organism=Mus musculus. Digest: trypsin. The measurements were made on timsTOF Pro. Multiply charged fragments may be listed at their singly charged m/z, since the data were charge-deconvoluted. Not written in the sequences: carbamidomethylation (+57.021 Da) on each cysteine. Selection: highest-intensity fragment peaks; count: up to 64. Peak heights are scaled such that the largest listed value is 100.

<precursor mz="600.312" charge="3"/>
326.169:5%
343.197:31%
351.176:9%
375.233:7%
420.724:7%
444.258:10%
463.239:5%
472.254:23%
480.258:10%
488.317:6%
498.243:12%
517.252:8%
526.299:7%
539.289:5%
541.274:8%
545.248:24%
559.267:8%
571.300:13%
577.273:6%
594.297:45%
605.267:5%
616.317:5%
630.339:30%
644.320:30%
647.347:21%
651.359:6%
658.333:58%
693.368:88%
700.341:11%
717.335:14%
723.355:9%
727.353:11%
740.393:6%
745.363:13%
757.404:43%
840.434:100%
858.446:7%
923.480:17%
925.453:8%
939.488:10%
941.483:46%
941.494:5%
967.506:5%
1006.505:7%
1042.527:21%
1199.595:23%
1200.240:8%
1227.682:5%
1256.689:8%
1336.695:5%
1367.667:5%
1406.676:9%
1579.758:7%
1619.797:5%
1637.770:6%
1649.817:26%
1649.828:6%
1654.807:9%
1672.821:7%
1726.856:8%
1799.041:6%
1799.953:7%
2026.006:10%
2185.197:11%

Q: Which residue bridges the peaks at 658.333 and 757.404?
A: Difference 99.071, in line with valine (V) (residue mass 99.068).

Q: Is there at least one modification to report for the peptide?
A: No modifications to list.

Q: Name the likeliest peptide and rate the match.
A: IPNFWVTTFVNHPQV, probability 99%

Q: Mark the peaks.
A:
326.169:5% [y(3)-NH3]
343.197:31% [y(3)]
351.176:9% [internal VNH]
375.233:7% [?]
420.724:7% [y(7)++]
444.258:10% [a(4)]
463.239:5% [?]
472.254:23% [b(4)]
480.258:10% [y(4)]
488.317:6% [?]
498.243:12% [internal FVNH]
517.252:8% [?]
526.299:7% [?]
539.289:5% [?]
541.274:8% [?]
545.248:24% [internal PNFW]
559.267:8% [?]
571.300:13% [y(10)++]
577.273:6% [y(5)-NH3]
594.297:45% [y(5)]
605.267:5% [?]
616.317:5% [?]
630.339:30% [a(5)]
644.320:30% [internal PNFWV]
647.347:21% [?]
651.359:6% [?]
658.333:58% [b(5)]
693.368:88% [y(6)]
700.341:11% [?]
717.335:14% [?]
723.355:9% [?]
727.353:11% [?]
740.393:6% [?]
745.363:13% [internal PNFWVT]
757.404:43% [b(6)]
840.434:100% [y(7)]
858.446:7% [b(7)]
923.480:17% [y(8)-H2O]
925.453:8% [?]
939.488:10% [?]
941.483:46% [y(8)]
941.494:5% [?]
967.506:5% [?]
1006.505:7% [?]
1042.527:21% [y(9)]
1199.595:23% [?]
1200.240:8% [?]
1227.682:5% [?]
1256.689:8% [?]
1336.695:5% [?]
1367.667:5% [?]
1406.676:9% [?]
1579.758:7% [?]
1619.797:5% [?]
1637.770:6% [?]
1649.817:26% [?]
1649.828:6% [?]
1654.807:9% [?]
1672.821:7% [?]
1726.856:8% [?]
1799.041:6% [?]
1799.953:7% [?]
2026.006:10% [?]
2185.197:11% [?]

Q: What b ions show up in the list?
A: b4, b5, b6 and b7.

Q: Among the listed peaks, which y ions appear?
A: y3, y4, y5, y6, y7, y8, y9 and y10.